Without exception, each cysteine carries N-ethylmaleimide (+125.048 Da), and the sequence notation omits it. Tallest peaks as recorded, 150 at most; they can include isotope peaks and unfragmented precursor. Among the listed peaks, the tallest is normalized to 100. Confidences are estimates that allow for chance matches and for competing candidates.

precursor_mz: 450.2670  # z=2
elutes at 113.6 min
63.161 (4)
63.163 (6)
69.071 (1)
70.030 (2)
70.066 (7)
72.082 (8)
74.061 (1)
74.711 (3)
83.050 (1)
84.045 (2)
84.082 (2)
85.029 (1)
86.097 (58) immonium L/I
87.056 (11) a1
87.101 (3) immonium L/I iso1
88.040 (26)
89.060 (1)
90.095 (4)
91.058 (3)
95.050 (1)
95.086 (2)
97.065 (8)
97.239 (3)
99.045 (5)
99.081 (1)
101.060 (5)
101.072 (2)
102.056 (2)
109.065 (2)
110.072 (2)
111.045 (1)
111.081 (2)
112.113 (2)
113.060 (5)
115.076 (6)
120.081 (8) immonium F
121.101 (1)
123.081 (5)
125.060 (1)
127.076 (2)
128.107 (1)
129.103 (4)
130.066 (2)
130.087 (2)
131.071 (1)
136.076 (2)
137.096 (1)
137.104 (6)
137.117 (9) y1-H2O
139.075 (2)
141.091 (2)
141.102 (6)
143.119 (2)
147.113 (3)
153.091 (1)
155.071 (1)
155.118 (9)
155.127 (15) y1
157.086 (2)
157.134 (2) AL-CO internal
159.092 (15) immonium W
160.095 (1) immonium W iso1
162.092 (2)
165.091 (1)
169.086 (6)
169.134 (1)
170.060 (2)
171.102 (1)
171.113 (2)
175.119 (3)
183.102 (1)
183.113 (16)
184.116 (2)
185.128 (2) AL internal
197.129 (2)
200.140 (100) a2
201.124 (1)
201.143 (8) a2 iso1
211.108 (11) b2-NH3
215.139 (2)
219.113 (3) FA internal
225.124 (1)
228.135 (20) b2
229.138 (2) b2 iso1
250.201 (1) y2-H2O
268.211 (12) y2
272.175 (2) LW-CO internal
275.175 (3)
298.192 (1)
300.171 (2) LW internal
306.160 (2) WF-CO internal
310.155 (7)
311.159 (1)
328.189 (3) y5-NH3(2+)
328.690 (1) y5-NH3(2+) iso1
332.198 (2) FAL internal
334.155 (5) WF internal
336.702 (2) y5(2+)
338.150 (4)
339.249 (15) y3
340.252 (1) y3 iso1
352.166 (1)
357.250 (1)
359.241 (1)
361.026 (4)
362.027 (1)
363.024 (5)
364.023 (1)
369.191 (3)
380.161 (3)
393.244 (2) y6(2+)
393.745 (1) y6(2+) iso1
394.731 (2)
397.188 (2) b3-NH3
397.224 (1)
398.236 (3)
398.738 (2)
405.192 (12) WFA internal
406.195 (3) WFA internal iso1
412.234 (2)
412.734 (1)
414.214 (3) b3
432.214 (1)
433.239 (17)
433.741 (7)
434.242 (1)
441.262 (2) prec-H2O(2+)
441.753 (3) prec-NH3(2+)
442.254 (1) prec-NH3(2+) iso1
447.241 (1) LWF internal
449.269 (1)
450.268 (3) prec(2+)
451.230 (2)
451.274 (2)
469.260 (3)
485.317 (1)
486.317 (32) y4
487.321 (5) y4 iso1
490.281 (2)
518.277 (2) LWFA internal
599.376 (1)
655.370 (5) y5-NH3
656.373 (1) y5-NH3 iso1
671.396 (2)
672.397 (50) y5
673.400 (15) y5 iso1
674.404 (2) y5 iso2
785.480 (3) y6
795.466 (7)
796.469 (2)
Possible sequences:
1) NLWFALK(+8) [very high]
Modifications: a heavy SILAC label on K7 | Molecular formula: C39[13C]6H66N8[15N]2O9 | Intensity explained: 60% | Backbone bonds with an ion: 6 of 6 | Order taken from the database: none

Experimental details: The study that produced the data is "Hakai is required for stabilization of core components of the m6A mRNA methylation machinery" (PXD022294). This sample is of Drosophila melanogaster origin. Recorded for this sample: strain: S2R+; material: cells; silac mix: Hakai knockdown (heavy) vs lacZ control knockdown (light), forward. The peptides result from digestion with trypsin. Acquired on Q Exactive Plus with HCD.